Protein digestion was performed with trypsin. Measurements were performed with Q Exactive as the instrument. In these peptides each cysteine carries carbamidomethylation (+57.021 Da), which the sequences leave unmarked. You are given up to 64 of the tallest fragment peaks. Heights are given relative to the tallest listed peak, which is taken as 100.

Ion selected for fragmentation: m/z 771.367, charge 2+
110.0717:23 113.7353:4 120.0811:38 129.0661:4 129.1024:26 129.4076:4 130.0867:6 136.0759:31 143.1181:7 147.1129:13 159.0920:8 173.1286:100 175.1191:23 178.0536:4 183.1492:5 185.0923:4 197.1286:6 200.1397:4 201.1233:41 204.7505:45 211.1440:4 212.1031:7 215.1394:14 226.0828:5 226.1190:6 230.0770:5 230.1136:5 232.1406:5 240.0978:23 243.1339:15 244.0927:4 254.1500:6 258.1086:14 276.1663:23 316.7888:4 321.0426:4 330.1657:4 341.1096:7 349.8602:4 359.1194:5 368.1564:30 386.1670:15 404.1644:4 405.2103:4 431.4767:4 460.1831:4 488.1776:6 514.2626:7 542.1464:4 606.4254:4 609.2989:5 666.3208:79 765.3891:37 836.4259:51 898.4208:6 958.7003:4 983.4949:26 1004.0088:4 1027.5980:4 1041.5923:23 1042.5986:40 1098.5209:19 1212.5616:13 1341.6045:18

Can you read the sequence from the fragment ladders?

The precursor, m/z 771.367 with charge state 2+, has neutral mass 1540.719 Da.

y ladder (C-terminus first), start = water + proton (19.018):
y1 175.1191: +156.1013 = R
y2 276.1663: +101.0472 = T
y3 405.2103: +129.0440 = E
y5 609.2989: +204.0886 = possibly F + G (order not shown)
y6 666.3208: +57.0219 = G
y7 765.3891: +99.0683 = V
y8 836.4259: +71.0368 = A
y9 983.4949: +147.0690 = F
y10 1098.5209: +115.0260 = D
y11 1212.5616: +114.0407 = N
y12 1341.6045: +129.0429 = E
From the last y ion to the whole peptide (MH+): 200.12 = possibly L/I + S, or T + V (order not shown)

Starting from a proton (1.007), the b series reads from the N-terminus:
b2 201.1233: +200.1160 = possibly L/I + S, or T + V (order not shown)
b3 330.1657: +129.0424 = E

Together the steps give [200.1160 Da]ENDFAVG[204.0886 Da]ETR, with each open stretch written as its mass.

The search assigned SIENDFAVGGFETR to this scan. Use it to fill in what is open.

Gap 200.1160 -> SI (200.116)
Gap 204.0886 -> GF (204.090)
Calculated mass 1540.716 Da; observed 1540.719 Da.

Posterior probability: 0.99
Peak identities:
* 173.1286 = a2
* 666.3208 = y6
* 836.4259 = y8
* 201.1233 = b2
* 120.0811 = immonium F
* 765.3891 = y7
* 983.4949 = y9
* 175.1191 = y1
* 276.1663 = y2
* 1098.5209 = y10
* 1341.6045 = y12
* 243.1339 = int IE
* 215.1394 = int IE-CO
* 1212.5616 = y11
* 341.1096 = int END-H2O
* 226.0828 = int EN-H2O
* 609.2989 = y5
* 230.0770 = int ND
* 359.1194 = int END
* 330.1657 = b3
* 244.0927 = int EN
* 405.2103 = y3